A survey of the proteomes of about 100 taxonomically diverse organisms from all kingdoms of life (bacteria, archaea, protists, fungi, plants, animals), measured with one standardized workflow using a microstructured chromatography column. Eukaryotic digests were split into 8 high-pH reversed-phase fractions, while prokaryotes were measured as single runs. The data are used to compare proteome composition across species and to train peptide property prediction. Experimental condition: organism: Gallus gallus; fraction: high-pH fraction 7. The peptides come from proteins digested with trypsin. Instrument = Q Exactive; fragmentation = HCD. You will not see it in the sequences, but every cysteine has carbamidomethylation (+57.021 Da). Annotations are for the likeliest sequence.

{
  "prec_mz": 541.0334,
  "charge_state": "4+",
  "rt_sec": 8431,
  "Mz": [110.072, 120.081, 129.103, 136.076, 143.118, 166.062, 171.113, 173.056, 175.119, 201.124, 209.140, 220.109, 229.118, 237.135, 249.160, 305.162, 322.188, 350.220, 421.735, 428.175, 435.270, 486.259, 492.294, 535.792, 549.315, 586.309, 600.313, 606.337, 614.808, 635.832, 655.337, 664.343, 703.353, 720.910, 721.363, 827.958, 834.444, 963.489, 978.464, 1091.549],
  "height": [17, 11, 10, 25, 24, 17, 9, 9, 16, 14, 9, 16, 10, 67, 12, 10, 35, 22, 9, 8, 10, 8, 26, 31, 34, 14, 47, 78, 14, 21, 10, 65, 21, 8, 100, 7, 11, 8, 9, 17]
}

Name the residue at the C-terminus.
It is arginine (R).

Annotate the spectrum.
175.119 [y1 +R], 322.188 [y2 +F], 435.270 [y3 +I], 492.294 [y4 +G], 549.315 [y5 +G], 606.337 [y6 +G], 721.363 [y7 +D], 834.444 [y8 +I], 1091.549 [y11 +EAG], 237.135 [b2 +VH], 350.220 [b3 +L], 421.735 [b8^2], 535.792 [b10^2 +LD], 600.313 [b11^2 +E], 635.832 [b12^2 +A], 664.343 [b13^2 +G], 305.162 [y2-NH3], 703.353 [y7-H2O], 655.337 [b13-H2O^2], 209.140 [a2], 143.118 [internal-GL-CO], 171.113 [internal-GL], 173.056 [internal-DG], 201.124 [internal-LD-CO], 229.118 [internal-LD], 110.072 [imm. H], 120.081 [imm. F]

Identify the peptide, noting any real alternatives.
VHLLNAHGLDEAGIDGGGIFR
Match probability: 99%

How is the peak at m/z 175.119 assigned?
m/z 175.119 is assigned as y1, that is, the last residue (R), charge 1+.